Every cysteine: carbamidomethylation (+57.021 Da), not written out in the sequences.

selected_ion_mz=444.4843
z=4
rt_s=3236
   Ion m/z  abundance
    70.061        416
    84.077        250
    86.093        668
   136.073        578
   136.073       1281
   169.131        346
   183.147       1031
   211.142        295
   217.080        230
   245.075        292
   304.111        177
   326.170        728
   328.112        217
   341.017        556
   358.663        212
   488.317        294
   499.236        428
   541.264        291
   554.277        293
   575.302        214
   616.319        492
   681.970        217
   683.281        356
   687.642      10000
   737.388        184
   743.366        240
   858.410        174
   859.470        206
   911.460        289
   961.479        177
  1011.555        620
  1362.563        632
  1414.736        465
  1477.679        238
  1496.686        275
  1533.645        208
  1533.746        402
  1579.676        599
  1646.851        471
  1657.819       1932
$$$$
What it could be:
- LKESEIEHIVETGYK (prob. 60%)
Peak annotations:
136.073 → immonium Y
1533.746 → y13

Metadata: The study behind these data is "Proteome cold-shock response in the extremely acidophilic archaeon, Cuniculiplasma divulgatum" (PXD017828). Sampled organism(s): Cuniculiplasma divulgatum. Sample details: strain: S5 (JCM 30642T); material: cells; medium: modified DSMZ medium 88. Digest: trypsin.